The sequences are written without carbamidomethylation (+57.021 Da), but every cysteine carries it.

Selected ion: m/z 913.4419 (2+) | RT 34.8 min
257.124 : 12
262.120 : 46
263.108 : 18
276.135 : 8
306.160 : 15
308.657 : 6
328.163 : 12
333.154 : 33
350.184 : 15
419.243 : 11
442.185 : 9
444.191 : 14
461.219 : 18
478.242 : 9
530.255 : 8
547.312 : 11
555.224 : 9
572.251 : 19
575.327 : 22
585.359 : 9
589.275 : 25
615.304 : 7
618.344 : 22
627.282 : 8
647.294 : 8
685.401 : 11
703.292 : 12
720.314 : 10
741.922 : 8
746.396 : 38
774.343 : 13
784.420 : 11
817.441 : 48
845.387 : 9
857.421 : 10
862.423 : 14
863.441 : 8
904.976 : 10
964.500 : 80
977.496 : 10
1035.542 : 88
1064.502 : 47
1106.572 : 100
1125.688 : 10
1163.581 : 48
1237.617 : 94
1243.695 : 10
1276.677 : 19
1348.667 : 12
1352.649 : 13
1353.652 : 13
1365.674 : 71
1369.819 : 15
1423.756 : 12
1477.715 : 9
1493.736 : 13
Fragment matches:
* 306.16 = y2
* 419.24 = y3
* 547.31 = y4
* 618.34 = y5
* 746.40 = y6
* 817.44 = y7
* 964.50 = y8
* 1035.54 = y9
* 1106.57 = y10
* 1237.62 = y11
* 1365.67 = y12
* 1493.74 = y13
* 262.12 = b2
* 333.15 = b3
* 461.22 = b4
* 589.28 = b5
* 720.31 = b6
* 1348.67 = y12-17
* 444.19 = b4-17
* 572.25 = b5-17
* 703.29 = b6-17
* 257.12 = int QQ
* 328.16 = int AQQ
Peptide: FNAQQMAAFAQAQLMR (0.99)
Elemental formula: C79H124N24O22S2; Monoisotopic mass: 1824.8763 Da; Intensity explained: 65%; Bonds covered: 13 of 15; Source protein: Uncharacterized protein (MXAN_4835, Q1D2X7); Residues: 171-186; Taxon: Myxococcus xanthus; Order not shown by the fragments: F1-N2, M15-R16

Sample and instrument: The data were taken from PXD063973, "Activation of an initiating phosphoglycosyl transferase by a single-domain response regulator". The sample under study is from Myxococcus xanthus DK 1622. The digest was prepared with trypsin. For these measurements the instrument was Orbitrap Exploris 480 and fragmentation was done by HCD.